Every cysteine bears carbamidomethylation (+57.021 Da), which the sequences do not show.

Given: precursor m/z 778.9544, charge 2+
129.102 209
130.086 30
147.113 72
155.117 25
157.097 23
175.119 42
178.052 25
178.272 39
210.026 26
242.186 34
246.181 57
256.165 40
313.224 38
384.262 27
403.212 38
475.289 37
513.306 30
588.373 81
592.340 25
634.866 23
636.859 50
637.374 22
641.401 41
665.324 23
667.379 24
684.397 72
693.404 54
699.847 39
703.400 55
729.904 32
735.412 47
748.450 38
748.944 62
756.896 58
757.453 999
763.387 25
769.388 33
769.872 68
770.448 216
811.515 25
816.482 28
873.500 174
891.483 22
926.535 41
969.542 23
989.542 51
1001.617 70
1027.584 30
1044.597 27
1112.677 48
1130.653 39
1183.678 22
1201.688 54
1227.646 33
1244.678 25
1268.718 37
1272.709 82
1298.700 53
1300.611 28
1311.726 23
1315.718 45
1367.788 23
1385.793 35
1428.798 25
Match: KLAAEK[Carbamyl]GIDLTQVK (prob. 90%)
Formula: C68H121N19O22
Theoretical neutral mass: 1555.8934 Da
Matched intensity: 39%
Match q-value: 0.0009
Species: Mus musculus
Precursor neutral mass: 1555.894 Da
Residues whose order the peaks leave open: none
Marked peaks:
y1-H2O: 129.102
y1-NH3: 130.086
y1: 147.113
b2: 242.186
y2: 246.181
internal LAA: 256.165
b3: 313.224
b4: 384.262
y4: 475.289
b5: 513.306
y5: 588.373
b11++: 592.340
b6-NH3: 667.379
b6: 684.397
y6: 703.400
precursor-NH3++: 770.448
y7: 816.482
y8: 873.500
b9: 969.542
y9-NH3: 1027.584
y9: 1044.597
b11: 1183.678
y11-NH3: 1227.646
y11: 1244.678
y12-NH3: 1298.700
b12: 1311.726
y12: 1315.718
y13: 1428.798

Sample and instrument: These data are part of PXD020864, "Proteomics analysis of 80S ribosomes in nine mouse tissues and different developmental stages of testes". The sample comes from Mus musculus. Conditions of this sample: material: kidney; time: adult; extract: 80S ribosome (monosome) proteins. Enzymatic digestion was performed using trypsin. The instrument in this experiment was Orbitrap Fusion Lumos; ions were fragmented by HCD.